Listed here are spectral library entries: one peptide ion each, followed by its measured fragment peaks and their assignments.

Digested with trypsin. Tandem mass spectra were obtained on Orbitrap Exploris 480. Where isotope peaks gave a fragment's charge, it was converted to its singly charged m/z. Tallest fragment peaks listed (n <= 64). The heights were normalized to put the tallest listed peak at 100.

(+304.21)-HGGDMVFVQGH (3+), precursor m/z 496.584
'110.071': 26 imm. H | '120.080': 11 imm. F | '141.102': 1 | '147.113': 6 | '156.076': 30 y1+ | '158.092': 2 | '167.092': 2 | '167.119': 2 | '168.103': 3 | '175.118': 14
'176.070': 2 | '183.113': 2 | '195.087': 2 y2-H2O+ | '207.642': 16 | '213.098': 13 y2+ | '218.150': 2 | '219.149': 5 int. VF-CO | '221.138': 2 | '221.640': 13 b1++ | '227.082': 10
'228.134': 1 int. VQ | '230.170': 4 | '236.153': 4 | '247.143': 2 int. VF | '250.150': 5 b2++ | '305.214': 8 cleaved tag | '318.209': 6 | '320.225': 2 | '320.716': 6 | '321.208': 7
'323.146': 3 y3-H2O+ | '323.224': 15 | '324.129': 8 y3-NH3+ | '327.168': 3 b4-H2O++ | '335.224': 3 | '336.219': 14 | '341.156': 5 y3+ | '391.780': 2 | '414.277': 1 a1+ | '418.297': 7
'440.223': 4 y4+ | '440.298': 2 | '442.272': 4 b1+ | '451.228': 1 b6++ | '451.318': 2 | '451.730': 3 | '462.351': 3 | '556.315': 10 b3+ | '587.291': 3 y5+ | '670.438': 3
'671.341': 100 b4+ | '703.429': 2 | '704.432': 7 | '730.402': 2 | '774.386': 5 a5+ | '775.469': 2 | '802.382': 19 b5+ | '832.454': 3 | '833.462': 4 | '835.462': 8
'836.469': 28 | '837.531': 2 | '901.453': 2 b6+ | '1027.544': 1
Match probability: 99%

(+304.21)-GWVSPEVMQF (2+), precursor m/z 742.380
'120.080': 70 imm. F | '122.829': 7 | '136.952': 6 | '143.346': 7 | '166.086': 8 y1+ | '185.091': 8 int. SP | '191.891': 6 | '196.778': 6 | '205.540': 6 | '227.072': 8
'227.083': 76 | '227.102': 42 int. PE | '239.054': 7 | '260.106': 14 int. MQ | '276.134': 26 y2-H2O+ | '277.117': 18 y2-NH3+ | '294.143': 11 y2+ | '305.213': 18 cleaved tag | '326.169': 12 int. PEV | '362.235': 12 b1+
'379.639': 8 | '388.287': 21 | '461.302': 11 | '465.108': 7 | '468.567': 6 | '520.317': 8 a2+ | '533.449': 6 | '548.314': 15 b2+ | '587.351': 8 | '590.343': 13
'619.388': 8 a3+ | '647.382': 48 b3+ | '665.875': 7 | '680.017': 7 | '716.402': 18 b4-H2O+ | '733.395': 8 | '734.411': 100 b4+ | '960.506': 71 b6+ | '1035.492': 18 | '1059.576': 9 b7+
'1142.615': 44
Match probability: 99%

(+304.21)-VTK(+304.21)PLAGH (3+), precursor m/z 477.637
'110.071': 79 imm. H | '122.469': 3 | '148.949': 3 | '152.256': 3 | '156.076': 100 y1+ | '159.759': 3 | '167.092': 5 | '182.334': 2 | '183.148': 7 | '195.087': 10 y2-H2O+
'213.098': 43 y2+ | '227.074': 3 | '227.084': 16 | '230.170': 7 | '284.135': 12 y3+ | '305.214': 9 cleaved tag | '306.080': 3 | '364.082': 4 | '376.288': 5 a1+ | '388.287': 10
'404.281': 13 b1+ | '420.032': 3 | '436.773': 3 | '455.321': 5 | '460.305': 3 | '487.318': 3 b2-H2O+ | '505.329': 6 b2+ | '560.388': 9 | '596.409': 3 | '609.905': 10 b6++
'638.921': 4 | '708.350': 3 | '781.506': 4 | '783.512': 8 | '906.854': 3 | '937.630': 65 b3+ | '1045.679': 3 | '1147.766': 26 b5+ | '1337.515': 3 | '1430.896': 12 p+
Match probability: 99%

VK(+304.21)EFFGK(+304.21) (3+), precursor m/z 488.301
'110.071': 2 | '115.086': 1 | '117.102': 1 | '120.080': 100 imm. F | '159.112': 1 | '175.118': 3 | '194.647': 5 | '219.148': 1 | '227.082': 2 | '230.169': 8
'231.112': 4 | '232.176': 1 | '249.122': 6 int. EF-CO | '265.165': 2 | '267.148': 6 int. FF-CO | '277.117': 2 int. EF | '295.143': 2 int. FF | '305.213': 15 cleaved tag | '323.224': 2 | '346.182': 5
'388.286': 12 | '392.245': 3 | '405.313': 1 | '433.271': 3 | '451.318': 10 y1+ | '459.266': 2 | '460.264': 2 | '461.302': 25 | '490.292': 9 | '493.292': 3
'505.329': 3 | '508.339': 52 y2+ | '515.349': 2 b2-NH3+ | '531.298': 2 | '532.376': 22 b2+ | '557.277': 3 | '560.366': 1 | '562.350': 7 int. K(+304.21)E | '572.348': 3 | '574.302': 2
'574.349': 3 | '590.345': 11 | '592.358': 7 | '606.427': 3 | '633.423': 4 a3+ | '655.407': 26 y3+ | '661.418': 27 b3+ | '673.372': 1 | '681.422': 2 | '688.378': 1
'705.390': 2 | '705.444': 2 | '709.418': 3 int. K(+304.21)EF | '717.397': 2 | '737.413': 2 | '743.376': 2 | '760.405': 2 | '774.462': 3 | '780.490': 2 a4+ | '792.475': 2
'802.477': 2 y4+ | '808.485': 4 b4+ | '874.442': 2 | '1245.663': 2
Match probability: 98%

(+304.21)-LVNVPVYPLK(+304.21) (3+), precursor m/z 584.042
'116.107': 9 | '120.081': 15 | '136.072': 7 | '136.076': 52 imm. Y | '156.149': 39 | '158.141': 12 | '165.149': 95 | '169.133': 20 int. VP-CO | '174.006': 7 | '183.149': 18
'187.162': 23 | '197.128': 28 int. VP | '211.079': 7 | '213.465': 8 | '227.082': 62 | '305.214': 10 cleaved tag | '323.225': 36 | '326.395': 7 | '331.232': 15 y3++ | '332.196': 7
'347.302': 20 | '348.220': 6 | '360.192': 7 int. PVY | '418.298': 24 b1+ | '425.237': 10 | '451.320': 60 y1+ | '511.017': 8 | '517.365': 25 b2+ | '564.403': 26 y2+ | '594.056': 7
'602.222': 7 | '631.409': 100 b3+ | '632.154': 7 | '661.456': 91 y3+ | '730.479': 69 b4+ | '765.246': 8 | '820.750': 8 | '824.520': 11 y4+ | '859.620': 20 | '885.482': 8
'903.648': 15 | '926.597': 9 b6+ | '954.800': 9
Match probability: 99%

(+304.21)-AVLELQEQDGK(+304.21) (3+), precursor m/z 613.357
'110.071': 3 | '118.395': 3 | '122.772': 3 | '124.712': 3 | '136.075': 76 | '150.955': 4 | '166.891': 3 | '178.053': 4 | '186.055': 3 | '194.647': 5
'210.025': 5 | '212.102': 4 | '213.086': 6 | '218.667': 3 | '225.121': 5 | '227.066': 7 | '227.077': 27 | '227.087': 4 | '230.170': 12 | '240.097': 6
'240.331': 3 | '241.081': 7 | '242.149': 7 | '293.542': 6 | '305.214': 14 cleaved tag | '359.227': 4 | '374.692': 10 | '376.251': 16 b1+ | '388.286': 6 | '393.175': 7
'418.222': 3 | '418.298': 5 | '420.240': 4 | '425.239': 7 | '451.319': 25 y1+ | '475.318': 45 b2+ | '495.574': 4 | '508.340': 21 y2+ | '517.364': 4 | '519.309': 6
'564.855': 34 | '588.403': 31 b3+ | '605.356': 7 y3-H2O+ | '623.365': 15 y3+ | '634.335': 9 | '635.676': 3 | '648.838': 5 | '697.779': 4 | '717.445': 100 b4+ | '748.377': 30
'751.423': 4 y4+ | '791.418': 10 | '818.406': 5 | '819.416': 59 | '830.526': 13 b5+ | '880.469': 7 y5+ | '954.482': 6 | '982.478': 26 | '1087.284': 4 | '1163.295': 4
'1204.570': 4 | '1588.416': 4 | '1630.458': 3 | '1717.677': 4
Match probability: 99%